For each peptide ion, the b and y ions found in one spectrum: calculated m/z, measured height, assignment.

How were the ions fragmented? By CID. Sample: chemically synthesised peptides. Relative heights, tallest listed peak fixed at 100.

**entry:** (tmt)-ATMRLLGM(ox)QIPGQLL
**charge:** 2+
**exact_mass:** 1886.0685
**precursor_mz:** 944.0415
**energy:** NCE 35
301.207  4 <b1>
527.319  65 <y5>
624.344  12 <b9++>
640.403  8 <y6>
680.886  31 <b10++>
689.397  8 <b4>
729.412  4 <b11++>
757.923  8 <b12++>
802.481  8 <b5>
821.952  69 <b13++>
878.494  77 <b14++>
915.565  38 <b6>
972.586  8 <b7>
1119.622  8 <b8>
1247.680  8 <b9>
1360.764  100 <b10>

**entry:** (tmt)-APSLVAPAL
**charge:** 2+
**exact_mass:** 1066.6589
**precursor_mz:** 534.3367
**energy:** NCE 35
300.192  64 <y3>
301.207  8 <b1>
371.229  12 <y4>
470.297  2 <y5>
598.376  2 <b4>
697.445  15 <b5>
767.466  5 <y8>
768.482  100 <b6>

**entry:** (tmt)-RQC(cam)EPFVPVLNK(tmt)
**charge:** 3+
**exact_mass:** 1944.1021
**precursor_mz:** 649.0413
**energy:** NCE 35
376.276  5 <y1>
400.266  29 <y5++>
402.205  13 <b4++>
449.800  4 <y6++>
450.732  3 <b5++>
490.319  21 <y2>
523.334  1 <y7++>
524.266  37 <b6++>
571.860  1 <y8++>
573.800  100 <b7++>
603.403  31 <y3>
622.326  12 <b8++>
671.861  19 <b9++>
702.471  7 <y4>
728.403  8 <b10++>
785.424  4 <b11++>
799.524  62 <y5>
803.403  3 <b4>
898.592  2 <y6>
1047.524  5 <b6>
1142.714  5 <y8>
1146.593  22 <b7>

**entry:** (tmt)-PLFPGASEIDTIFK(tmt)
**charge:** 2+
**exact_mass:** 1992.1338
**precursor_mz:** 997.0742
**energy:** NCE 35
376.276  7 <y1>
440.307  31 <b2>
523.344  15 <y2>
587.375  57 <b3>
636.428  4 <y3>
684.428  1 <b4>
703.890  1 <y11++>
737.476  40 <y4>
741.450  3 <b5>
777.424  2 <y12++>
812.487  6 <b6>
852.503  6 <y5>
899.519  3 <b7>
965.587  6 <y6>
1028.561  7 <b8>
1094.630  3 <y7>
1141.646  4 <b9>
1181.661  8 <y8>
1252.699  4 <y9>
1256.672  29 <b10>
1309.720  5 <y10>
1357.720  4 <b11>
1406.773  100 <y11>
1470.804  7 <b12>
1553.841  14 <y12>
1617.873  6 <b13>
1666.925  2 <y13>

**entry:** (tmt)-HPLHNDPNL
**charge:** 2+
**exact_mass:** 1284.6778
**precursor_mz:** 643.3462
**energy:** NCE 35
246.145  3 <y2>
343.198  47 <y3>
357.716  3 <b4++>
367.229  30 <b1>
414.738  7 <b5++>
458.225  8 <y4>
464.282  2 <b2>
472.251  36 <b6++>
520.777  9 <b7++>
572.267  5 <y5>
577.366  67 <b3>
577.799  48 <b8++>
709.326  17 <y6>
714.425  22 <b4>
822.410  1 <y7>
828.468  17 <b5>
919.463  26 <y8>
943.495  100 <b6>

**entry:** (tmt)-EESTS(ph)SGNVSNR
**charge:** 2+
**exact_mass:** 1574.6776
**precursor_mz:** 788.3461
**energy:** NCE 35
289.162  4 <y2>
359.213  14 <b1>
367.183  3 <y7++>
376.194  20 <y3>
475.262  22 <y4>
488.255  19 <b2>
575.287  16 <b3>
589.305  16 <y5>
609.243  1 <y11++>
646.327  24 <y6>
676.335  16 <b4>
733.359  100 <y7>
843.333  1 <b5>
900.357  5 <y8>
930.365  3 <b6>
987.387  3 <b7>
1001.405  2 <y9>
1088.437  7 <y10>
1101.430  17 <b8>
1200.498  24 <b9>
1217.479  6 <y11>
1287.530  2 <b10>

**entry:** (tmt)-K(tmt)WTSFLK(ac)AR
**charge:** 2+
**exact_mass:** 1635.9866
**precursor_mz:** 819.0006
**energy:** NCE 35
246.156  1 <y2>
416.262  5 <y3>
481.297  7 <b4++>
529.346  5 <y4>
554.831  28 <b5++>
587.428  43 <b1>
611.373  30 <b6++>
676.414  9 <y5>
696.426  100 <b7++>
731.945  41 <b8++>
763.446  19 <y6>
773.507  14 <b2>
864.494  23 <y7>
874.555  8 <b3>
961.587  8 <b4>
1050.573  69 <y8>
1108.656  16 <b5>
1221.740  20 <b6>
1391.845  16 <b7>
1462.882  25 <b8>

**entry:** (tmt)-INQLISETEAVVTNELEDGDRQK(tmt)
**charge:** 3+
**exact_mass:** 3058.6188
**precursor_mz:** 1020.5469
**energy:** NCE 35
330.721  48 <y3++>
343.254  6 <b1>
376.276  18 <y1>
416.746  100 <y5++>
457.297  11 <b2>
474.259  21 <y6++>
504.334  15 <y2>
538.780  4 <y7++>
585.356  26 <b3>
595.322  15 <y8++>
660.435  18 <y3>
698.440  48 <b4>
716.865  1 <y10++>
767.389  20 <y11++>
775.462  4 <y4>
811.524  64 <b5>
816.923  19 <y12++>
832.484  32 <y5>
866.457  12 <y13++>
898.556  32 <b6>
901.976  40 <y14++>
947.511  19 <y6>
966.497  13 <y15++>
1027.599  15 <b7>
1076.553  10 <y7>
1081.542  13 <y17++>
1125.058  57 <y18++>
1128.646  9 <b8>
1181.600  40 <y19++>
1189.637  15 <y8>
1238.142  23 <y20++>
1257.689  14 <b9>
1278.653  12 <b21++>
1302.172  9 <y21++>
1318.680  7 <y9>
1328.726  18 <b10>
1342.682  15 <b22++>
1359.193  42 <y22++>
1427.794  15 <b11>
1432.723  10 <y10>
1526.863  11 <b12>
1533.771  15 <y11>
1627.910  2 <b13>
1632.839  15 <y12>
1731.907  3 <y13>
1741.953  2 <b14>
1802.945  2 <y14>
1870.996  3 <b15>
1931.987  1 <y15>

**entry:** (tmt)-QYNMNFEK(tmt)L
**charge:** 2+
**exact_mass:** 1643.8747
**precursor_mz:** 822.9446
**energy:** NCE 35
358.229  25 <b1>
489.360  28 <y2>
505.781  1 <y6++>
521.292  12 <b2>
618.402  10 <y3>
635.335  22 <b3>
644.334  8 <y8++>
757.397  100 <b8++>
765.471  13 <y4>
766.376  83 <b4>
879.514  19 <y5>
880.418  20 <b5>
1010.554  13 <y6>
1027.487  10 <b6>
1124.597  19 <y7>
1156.529  24 <b7>
1287.661  34 <y8>

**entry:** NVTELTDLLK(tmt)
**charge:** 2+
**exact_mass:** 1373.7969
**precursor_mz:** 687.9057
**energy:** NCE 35
214.119  2 <b2>
315.166  2 <b3>
376.276  100 <y1>
444.209  4 <b4>
489.360  54 <y2>
530.826  2 <y7++>
557.293  12 <b5>
581.350  19 <y8++>
602.444  17 <y3>
658.341  13 <b6>
717.471  18 <y4>
773.368  10 <b7>
818.518  23 <y5>
886.452  27 <b8>
931.603  8 <y6>
999.536  52 <b9>
1060.645  5 <y7>
1161.693  7 <y8>

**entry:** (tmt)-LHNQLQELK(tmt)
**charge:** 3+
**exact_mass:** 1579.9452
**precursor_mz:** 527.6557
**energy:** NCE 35
240.660  2 <b2++>
245.184  1 <y2++>
297.682  10 <b3++>
343.254  2 <b1>
361.711  100 <b4++>
373.734  2 <y4++>
376.276  41 <y1>
418.253  57 <b5++>
430.276  3 <y5++>
480.313  14 <b2>
482.282  40 <b6++>
489.360  40 <y2>
494.305  1 <y6++>
546.804  69 <b7++>
551.327  2 <y7++>
594.356  12 <b3>
603.346  12 <b8++>
618.402  53 <y3>
619.856  17 <y8++>
722.415  10 <b4>
746.461  40 <y4>
835.499  14 <b5>
859.545  9 <y5>